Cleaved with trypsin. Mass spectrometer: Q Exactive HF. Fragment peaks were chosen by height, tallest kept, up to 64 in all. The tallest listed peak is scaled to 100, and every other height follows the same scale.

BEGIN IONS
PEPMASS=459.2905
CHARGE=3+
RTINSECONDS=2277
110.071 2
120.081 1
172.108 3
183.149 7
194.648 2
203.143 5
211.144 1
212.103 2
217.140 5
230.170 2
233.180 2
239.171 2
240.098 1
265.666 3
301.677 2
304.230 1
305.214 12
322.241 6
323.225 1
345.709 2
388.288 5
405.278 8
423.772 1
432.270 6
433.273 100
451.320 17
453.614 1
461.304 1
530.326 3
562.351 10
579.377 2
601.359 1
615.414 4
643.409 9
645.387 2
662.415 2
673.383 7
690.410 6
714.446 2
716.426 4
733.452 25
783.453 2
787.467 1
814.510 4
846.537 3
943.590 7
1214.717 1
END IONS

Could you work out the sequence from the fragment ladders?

The precursor has m/z 459.2905 and charge 3+, which gives a neutral mass of 1374.850 Da.

From the C-terminus, the y series, with water plus one proton (19.018) as its origin:
y1 451.320: +432.302 = K(+304.21)
y2 579.377: +128.057 = Q
y3 662.415: +83.038 = T(-18.01)
y4 733.452: +71.037 = A
y5 846.537: +113.085 = L/I
y6 943.590: +97.053 = P
Spacing between the final y ion and MH+: 432.27 = Q with the terminal +304.21

Reading from the N-terminal end, the b series starts at a proton (1.007):
b1 433.273: +432.266 = Q with the terminal +304.21
b2 530.326: +97.053 = P
b3 643.409: +113.083 = L/I
b4 714.446: +71.037 = A
From the last b ion to the whole peptide (MH+ - H2O): 643.40 = a gap, left open

The match is (+304.21)-QPLAT(-18.01)QK(+304.21) (calculated mass 1374.848 Da). Note that the steps do not separate L from I.

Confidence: fairly confident, 90%
Ions assigned:
- b1, 433.27
- y4, 733.45
- y1, 451.32
- intact tag, 305.21
- y2-NH3, 562.35
- b3, 643.41
- a1, 405.28
- PL-CO internal, 183.15
- y6, 943.59
- a3, 615.41
- y4-NH3, 716.43
- b2, 530.33
- y5, 846.54
- y2, 579.38
- b4, 714.45
- y3, 662.42
- y3-NH3, 645.39
- T(-18.01)Q internal, 212.10
- PL internal, 211.14
- prec-NH3+++, 453.61
- y5++, 423.77